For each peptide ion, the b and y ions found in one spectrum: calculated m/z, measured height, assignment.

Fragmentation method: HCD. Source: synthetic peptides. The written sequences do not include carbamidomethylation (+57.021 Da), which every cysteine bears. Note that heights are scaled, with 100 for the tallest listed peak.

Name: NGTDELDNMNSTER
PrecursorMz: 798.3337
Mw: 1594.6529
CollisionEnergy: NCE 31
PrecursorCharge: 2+
peaks:
- {MZ: 966.39, int: 100, label: "y8"}
- {MZ: 1079.48, int: 69, label: "y9"}
- {MZ: 851.37, int: 56, label: "y7"}
- {MZ: 1323.55, int: 54, label: "y11"}
- {MZ: 606.28, int: 40, label: "y5"}
- {MZ: 737.32, int: 34, label: "y6"}
- {MZ: 1208.52, int: 28, label: "y10"}
- {MZ: 492.24, int: 26, label: "y4"}
- {MZ: 172.07, int: 17, label: "b2"}
- {MZ: 175.12, int: 16, label: "y1"}
- {MZ: 273.12, int: 13, label: "b3"}
- {MZ: 388.15, int: 11, label: "b4"}
- {MZ: 405.21, int: 11, label: "y3"}
- {MZ: 517.19, int: 6, label: "b5"}
- {MZ: 1424.60, int: 6, label: "y12"}
- {MZ: 304.16, int: 3, label: "y2"}
- {MZ: 745.30, int: 3, label: "b7"}
- {MZ: 630.27, int: 2, label: "b6"}

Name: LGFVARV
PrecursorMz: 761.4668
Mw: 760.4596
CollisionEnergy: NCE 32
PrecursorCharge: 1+
peaks:
- {MZ: 318.18, int: 100, label: "b3"}
- {MZ: 644.39, int: 53, label: "b6"}
- {MZ: 417.25, int: 21, label: "b4"}
- {MZ: 488.29, int: 14, label: "b5"}
- {MZ: 345.22, int: 9, label: "y3"}
- {MZ: 171.11, int: 8, label: "b2"}
- {MZ: 274.19, int: 7, label: "y2"}
- {MZ: 444.29, int: 5, label: "y4"}
- {MZ: 648.38, int: 4, label: "y6"}

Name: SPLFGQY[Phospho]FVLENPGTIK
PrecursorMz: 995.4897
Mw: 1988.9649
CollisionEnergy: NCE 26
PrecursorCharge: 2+
peaks:
- {MZ: 515.32, int: 100, label: "y5"}
- {MZ: 1545.73, int: 90, label: "y13"}
- {MZ: 846.91, int: 78, label: "y14^2+"}
- {MZ: 871.49, int: 74, label: "y8"}
- {MZ: 629.36, int: 68, label: "y6"}
- {MZ: 298.18, int: 55, label: "b3"}
- {MZ: 1117.63, int: 50, label: "y10"}
- {MZ: 758.40, int: 48, label: "y7"}
- {MZ: 1119.49, int: 46, label: "b9"}
- {MZ: 445.24, int: 43, label: "b4"}
- {MZ: 1360.65, int: 43, label: "y11"}
- {MZ: 1361.62, int: 34, label: "b11"}
- {MZ: 970.56, int: 33, label: "y9"}
- {MZ: 1475.66, int: 32, label: "b12"}
- {MZ: 951.97, int: 29, label: "y16^2+"}
- {MZ: 1232.58, int: 28, label: "b10"}
- {MZ: 873.35, int: 26, label: "b7"}
- {MZ: 630.32, int: 25, label: "b6"}
- {MZ: 903.45, int: 22, label: "y15^2+"}
- {MZ: 185.09, int: 21, label: "b2"}
- {MZ: 1692.80, int: 10, label: "y14"}
- {MZ: 147.11, int: 9, label: "y1"}
- {MZ: 502.27, int: 7, label: "b5"}

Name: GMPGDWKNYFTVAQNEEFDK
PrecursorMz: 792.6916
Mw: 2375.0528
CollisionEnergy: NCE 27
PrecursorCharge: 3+
peaks:
- {MZ: 980.43, int: 100, label: "y8"}
- {MZ: 1094.50, int: 53, label: "y18^2+"}
- {MZ: 781.34, int: 45, label: "y6"}
- {MZ: 909.39, int: 45, label: "y7"}
- {MZ: 1180.55, int: 35, label: "y10"}
- {MZ: 1079.50, int: 33, label: "y9"}
- {MZ: 590.78, int: 16, label: "y10^2+"}
- {MZ: 667.29, int: 13, label: "y5"}
- {MZ: 409.21, int: 12, label: "y3"}
- {MZ: 538.25, int: 12, label: "y4"}
- {MZ: 262.14, int: 10, label: "y2"}
- {MZ: 1045.98, int: 10, label: "y17^2+"}
- {MZ: 189.07, int: 9, label: "b2"}
- {MZ: 649.29, int: 9, label: "b11^2+"}
- {MZ: 540.25, int: 8, label: "y9^2+"}
- {MZ: 1049.45, int: 8, label: "b9"}
- {MZ: 147.11, int: 6, label: "y1"}
- {MZ: 455.20, int: 6, label: "y7^2+"}
- {MZ: 1196.52, int: 6, label: "b10"}
- {MZ: 1327.62, int: 6, label: "y11"}
- {MZ: 959.95, int: 5, label: "y15^2+"}
- {MZ: 644.25, int: 4, label: "b6"}
- {MZ: 866.91, int: 4, label: "y14^2+"}
- {MZ: 1297.57, int: 4, label: "b11"}
- {MZ: 598.76, int: 3, label: "b10^2+"}
- {MZ: 886.39, int: 3, label: "b8"}
- {MZ: 1017.47, int: 3, label: "y16^2+"}
- {MZ: 458.17, int: 2, label: "b5"}
- {MZ: 664.31, int: 2, label: "y11^2+"}
- {MZ: 698.82, int: 2, label: "b12^2+"}
- {MZ: 734.34, int: 2, label: "b13^2+"}
- {MZ: 772.34, int: 2, label: "b7"}
- {MZ: 1396.64, int: 2, label: "b12"}
- {MZ: 1467.67, int: 2, label: "b13"}
- {MZ: 286.12, int: 1, label: "b3"}
- {MZ: 525.23, int: 1, label: "b9^2+"}
- {MZ: 1604.72, int: 1, label: "y13"}

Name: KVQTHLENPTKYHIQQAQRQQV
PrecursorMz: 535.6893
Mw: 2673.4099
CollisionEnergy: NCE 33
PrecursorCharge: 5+
peaks:
- {MZ: 475.76, int: 100, label: "b8^2+"}
- {MZ: 118.09, int: 97, label: "y1"}
- {MZ: 658.36, int: 64, label: "y5"}
- {MZ: 526.28, int: 59, label: "b13^3+"}
- {MZ: 418.73, int: 56, label: "b7^2+"}
- {MZ: 594.34, int: 44, label: "b5"}
- {MZ: 729.40, int: 44, label: "y6"}
- {MZ: 530.30, int: 41, label: "y4"}
- {MZ: 563.97, int: 36, label: "b14^3+"}
- {MZ: 606.66, int: 36, label: "b15^3+"}
- {MZ: 297.67, int: 28, label: "b5^2+"}
- {MZ: 857.46, int: 21, label: "y7"}
- {MZ: 354.21, int: 18, label: "b6^2+"}
- {MZ: 543.29, int: 13, label: "y13^3+"}
- {MZ: 649.35, int: 13, label: "b16^3+"}
- {MZ: 763.91, int: 13, label: "y12^2+"}
- {MZ: 788.92, int: 13, label: "b13^2+"}
- {MZ: 950.51, int: 13, label: "b8"}
- {MZ: 228.17, int: 10, label: "b2"}
- {MZ: 524.28, int: 10, label: "b9^2+"}
- {MZ: 810.43, int: 10, label: "b20^3+"}
- {MZ: 574.81, int: 8, label: "b10^2+"}
- {MZ: 618.33, int: 8, label: "y10^2+"}
- {MZ: 673.03, int: 8, label: "b17^3+"}
- {MZ: 836.46, int: 8, label: "b7"}
- {MZ: 845.46, int: 8, label: "b14^2+"}
- {MZ: 246.14, int: 5, label: "y2"}
- {MZ: 356.23, int: 5, label: "b3"}
- {MZ: 374.20, int: 5, label: "y3"}
- {MZ: 429.23, int: 5, label: "y7^2+"}
- {MZ: 457.28, int: 5, label: "b4"}
- {MZ: 493.26, int: 5, label: "y8^2+"}
- {MZ: 707.42, int: 5, label: "b6"}
- {MZ: 229.14, int: 3, label: "b4^2+"}

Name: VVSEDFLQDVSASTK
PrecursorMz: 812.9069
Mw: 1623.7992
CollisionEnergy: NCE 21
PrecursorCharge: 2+
peaks:
- {MZ: 1426.67, int: 100, label: "y13"}
- {MZ: 713.84, int: 61, label: "y13^2+"}
- {MZ: 835.42, int: 60, label: "y8"}
- {MZ: 948.50, int: 44, label: "y9"}
- {MZ: 199.14, int: 39, label: "b2"}
- {MZ: 493.26, int: 39, label: "y5"}
- {MZ: 707.36, int: 37, label: "y7"}
- {MZ: 1210.59, int: 30, label: "y11"}
- {MZ: 335.19, int: 23, label: "y3"}
- {MZ: 763.37, int: 23, label: "y14^2+"}
- {MZ: 1095.57, int: 23, label: "y10"}
- {MZ: 406.23, int: 19, label: "y4"}
- {MZ: 790.40, int: 19, label: "b7"}
- {MZ: 530.25, int: 16, label: "b5"}
- {MZ: 1132.55, int: 14, label: "b10"}
- {MZ: 592.33, int: 12, label: "y6"}
- {MZ: 147.11, int: 11, label: "y1"}
- {MZ: 415.22, int: 11, label: "b4"}
- {MZ: 677.31, int: 11, label: "b6"}
- {MZ: 918.46, int: 11, label: "b8"}
- {MZ: 286.18, int: 9, label: "b3"}
- {MZ: 248.16, int: 7, label: "y2"}
- {MZ: 1033.48, int: 7, label: "b9"}

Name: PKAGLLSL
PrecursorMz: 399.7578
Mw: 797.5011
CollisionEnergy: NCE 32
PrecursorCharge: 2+
peaks:
- {MZ: 219.13, int: 100, label: "y2"}
- {MZ: 132.10, int: 64, label: "y1"}
- {MZ: 580.38, int: 32, label: "b6"}
- {MZ: 467.30, int: 27, label: "b5"}
- {MZ: 226.15, int: 23, label: "b2"}
- {MZ: 667.41, int: 22, label: "b7"}
- {MZ: 701.46, int: 7, label: "y7"}
- {MZ: 297.19, int: 6, label: "b3"}
- {MZ: 334.21, int: 6, label: "b7^2+"}
- {MZ: 354.21, int: 3, label: "b4"}
- {MZ: 234.15, int: 1, label: "b5^2+"}
- {MZ: 290.69, int: 1, label: "b6^2+"}
- {MZ: 332.22, int: 1, label: "y3"}